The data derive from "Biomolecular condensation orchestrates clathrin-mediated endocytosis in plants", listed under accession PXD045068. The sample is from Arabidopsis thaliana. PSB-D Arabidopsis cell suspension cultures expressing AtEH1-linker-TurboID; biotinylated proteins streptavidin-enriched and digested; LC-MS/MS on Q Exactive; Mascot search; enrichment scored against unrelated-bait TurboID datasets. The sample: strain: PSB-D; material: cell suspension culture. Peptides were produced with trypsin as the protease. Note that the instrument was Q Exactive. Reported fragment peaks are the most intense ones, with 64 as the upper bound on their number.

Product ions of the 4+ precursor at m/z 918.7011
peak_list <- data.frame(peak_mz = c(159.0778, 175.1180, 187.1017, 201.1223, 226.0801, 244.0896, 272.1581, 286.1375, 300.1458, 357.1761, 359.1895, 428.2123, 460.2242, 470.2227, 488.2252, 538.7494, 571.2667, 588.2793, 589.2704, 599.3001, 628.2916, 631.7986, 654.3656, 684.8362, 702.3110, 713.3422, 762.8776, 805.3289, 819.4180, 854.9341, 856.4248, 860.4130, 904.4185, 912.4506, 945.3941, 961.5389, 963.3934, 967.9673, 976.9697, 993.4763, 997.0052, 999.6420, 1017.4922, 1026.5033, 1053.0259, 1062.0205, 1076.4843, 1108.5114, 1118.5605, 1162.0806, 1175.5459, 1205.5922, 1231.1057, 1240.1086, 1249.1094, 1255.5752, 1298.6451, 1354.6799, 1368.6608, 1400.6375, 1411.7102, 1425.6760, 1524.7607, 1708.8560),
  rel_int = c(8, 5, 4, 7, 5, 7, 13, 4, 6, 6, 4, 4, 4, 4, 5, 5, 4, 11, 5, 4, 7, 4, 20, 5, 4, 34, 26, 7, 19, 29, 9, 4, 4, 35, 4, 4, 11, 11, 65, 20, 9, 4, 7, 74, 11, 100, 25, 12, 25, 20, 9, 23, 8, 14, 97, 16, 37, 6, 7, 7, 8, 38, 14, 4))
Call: SAISETMENLVSSSLAVEDALVGLFDHSDHTLQR
Probability correct: 99%
Other candidates: -
Theoretical neutral mass: 3670.7785 Da; Mass error: -0.9 ppm; Matched intensity: 89%; Cleavages seen: 26 of 33; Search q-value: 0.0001; Neutral mass: 3670.775 Da
Explained peaks:
159.08  b2
175.12  y1
201.12  IS internal
226.08  EN-H2O internal
244.09  EN internal
272.16  b3
357.18  ENL internal
359.19  b4
470.22  b5-H2O
488.23  b5
571.27  b6-H2O
589.27  b6
628.29  y10++
654.37  y5
684.84  y11++
702.31  b7-H2O
713.34  y12++
762.88  y13++
819.42  y14++
854.93  y15++
856.42  y7
912.45  y16++
945.39  b9-H2O
963.39  b9
967.97  y17-H2O++
976.97  y17++
993.48  y8
1017.49  y18-H2O++
1026.50  y18++
1053.03  y19-H2O++
1062.02  y19++
1076.48  b10
1108.51  y9
1118.56  y20++
1162.08  y21++
1175.55  b11
1205.59  y22++
1240.11  y23-H2O++
1249.11  y23++
1255.58  y10
1298.65  y24++
1368.66  y11
1425.68  y12
1524.76  y13
1708.86  y15